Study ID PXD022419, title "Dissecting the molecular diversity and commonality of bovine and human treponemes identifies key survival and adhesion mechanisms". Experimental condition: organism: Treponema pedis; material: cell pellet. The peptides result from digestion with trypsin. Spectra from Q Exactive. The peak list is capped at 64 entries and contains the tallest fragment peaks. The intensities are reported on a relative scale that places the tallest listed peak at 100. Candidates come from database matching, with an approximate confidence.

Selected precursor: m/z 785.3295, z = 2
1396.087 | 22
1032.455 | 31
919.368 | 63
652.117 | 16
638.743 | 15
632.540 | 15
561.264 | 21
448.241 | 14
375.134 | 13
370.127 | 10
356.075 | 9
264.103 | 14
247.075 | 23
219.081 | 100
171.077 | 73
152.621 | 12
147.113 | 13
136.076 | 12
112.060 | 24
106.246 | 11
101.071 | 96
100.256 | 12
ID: DMQYIDQDNGNEK (99%)
PTMs: none
Molecular formula: C63H96N18O27S
Monoisotopic mass: 1568.6413 Da
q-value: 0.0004
Protein: Glycine--tRNA ligase (glyS, S5ZYR0)
Location: 289-301
Observed mass: 1568.644 Da
Residues whose order the peaks leave open: D1-M2, D6-D8, N9-E12
Labelled peaks: immonium Q at 101.071, immonium Y at 136.076, y1 at 147.113, a2 at 219.081, b2 at 247.075, b3 at 375.134, y5 at 561.264, y8 at 919.368, y9 at 1032.455